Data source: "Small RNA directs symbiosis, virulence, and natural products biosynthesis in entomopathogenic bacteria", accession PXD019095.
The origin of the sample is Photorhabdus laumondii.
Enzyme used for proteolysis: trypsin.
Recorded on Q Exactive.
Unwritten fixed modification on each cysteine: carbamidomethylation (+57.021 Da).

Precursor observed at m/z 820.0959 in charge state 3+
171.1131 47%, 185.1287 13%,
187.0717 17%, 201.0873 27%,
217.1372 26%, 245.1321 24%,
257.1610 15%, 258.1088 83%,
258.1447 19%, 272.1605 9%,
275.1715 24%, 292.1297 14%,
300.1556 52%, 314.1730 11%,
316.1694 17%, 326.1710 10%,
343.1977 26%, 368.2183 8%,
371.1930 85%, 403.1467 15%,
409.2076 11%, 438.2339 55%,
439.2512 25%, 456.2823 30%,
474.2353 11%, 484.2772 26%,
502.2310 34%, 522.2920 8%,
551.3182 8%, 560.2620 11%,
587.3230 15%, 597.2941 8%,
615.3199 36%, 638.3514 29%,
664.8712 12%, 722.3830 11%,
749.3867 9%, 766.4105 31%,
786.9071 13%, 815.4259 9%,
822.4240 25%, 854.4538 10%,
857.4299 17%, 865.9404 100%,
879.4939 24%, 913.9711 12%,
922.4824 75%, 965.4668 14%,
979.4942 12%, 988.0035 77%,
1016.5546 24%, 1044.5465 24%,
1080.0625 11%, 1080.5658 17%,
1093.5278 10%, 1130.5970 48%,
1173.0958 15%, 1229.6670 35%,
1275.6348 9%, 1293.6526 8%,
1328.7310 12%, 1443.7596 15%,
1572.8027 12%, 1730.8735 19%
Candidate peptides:
  IGEALMISAEDVVNHIQSIYQK | very strong
Modified residues: none
Calculated mass: 2457.2574 Da
Error: +3.5 ppm
Explained intensity: 88%
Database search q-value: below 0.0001
Source protein: PAS domain-containing protein (GPY51_04735, A0A6L9JJW5)
Residues: 174-195
Observed mass: 2457.266 Da
Order not fixed by the main ion series: Q21-K22
Interpreted peaks: [(865.9404, "y15++"), (371.1930, "b4+"), (258.1088, "internal GEA"), (988.0035, "y17++"), (922.4824, "y16++"), (438.2339, "y3+"), (300.1556, "b3+"), (1130.5970, "y9+"), (171.1131, "b2+"), (615.3199, "b6+"), (1229.6670, "y10+"), (766.4105, "y6+"), (456.2823, "a5+"), (638.3514, "y5+"), (201.0873, "internal EA"), (484.2772, "b5+"), (343.1977, "a4+"), (217.1372, "internal LM-CO"), (822.4240, "y14++"), (1044.5465, "y18++"), (245.1321, "internal LM"), (879.4939, "y7+"), (275.1715, "y2+"), (1016.5546, "y8+"), (258.1447, "y2-NH3+"), (1730.8735, "y15+"), (187.0717, "internal GE"), (857.4299, "y15-NH3++"), (1080.5658, "y19++ 13C"), (316.1694, "internal ALM"), (1173.0958, "y21++"), (257.1610, "y2-H2O+"), (587.3230, "a6+"), (403.1467, "internal SAED"), (1443.7596, "y12+"), (292.1297, "internal YQ"), (786.9071, "y13++"), (185.1287, "internal AL"), (979.4942, "y17-NH3++"), (913.9711, "y16-NH3++"), (664.8712, "y11++"), (1572.8027, "y13+"), (1328.7310, "y11+"), (314.1730, "internal EAL"), (1080.0625, "y19++"), (722.3830, "y12++"), (272.1605, "a3+"), (749.3867, "y6-NH3+"), (551.3182, "y4+")]